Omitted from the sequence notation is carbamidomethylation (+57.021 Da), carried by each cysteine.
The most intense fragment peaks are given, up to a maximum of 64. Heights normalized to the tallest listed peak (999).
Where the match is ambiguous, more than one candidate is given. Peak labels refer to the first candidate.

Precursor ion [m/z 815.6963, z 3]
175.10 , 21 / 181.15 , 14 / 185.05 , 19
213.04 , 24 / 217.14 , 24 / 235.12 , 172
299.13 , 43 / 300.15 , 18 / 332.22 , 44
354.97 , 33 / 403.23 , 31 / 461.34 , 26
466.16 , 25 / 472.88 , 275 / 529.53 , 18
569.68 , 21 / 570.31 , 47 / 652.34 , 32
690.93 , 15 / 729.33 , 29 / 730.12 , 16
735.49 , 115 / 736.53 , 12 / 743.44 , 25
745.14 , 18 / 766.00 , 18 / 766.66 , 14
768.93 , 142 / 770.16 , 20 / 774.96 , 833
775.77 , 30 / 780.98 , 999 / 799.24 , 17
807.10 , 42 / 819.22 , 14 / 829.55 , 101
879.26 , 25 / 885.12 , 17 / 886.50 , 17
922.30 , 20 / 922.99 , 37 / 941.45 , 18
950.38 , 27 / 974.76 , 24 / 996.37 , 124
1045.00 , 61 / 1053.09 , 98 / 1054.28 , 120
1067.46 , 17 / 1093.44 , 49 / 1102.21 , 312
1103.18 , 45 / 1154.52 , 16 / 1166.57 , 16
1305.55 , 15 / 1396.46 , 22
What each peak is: nothing assigned
Interpretation: none found

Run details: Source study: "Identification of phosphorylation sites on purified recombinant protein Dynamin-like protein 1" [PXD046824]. Sample source (organism): Homo sapiens. The sample: material: purified recombinant Drp1 protein; extract: in-gel trypsin digest. Instrument | Orbitrap Fusion. Fragment masses are of low resolution, good to about 0.5 m/z.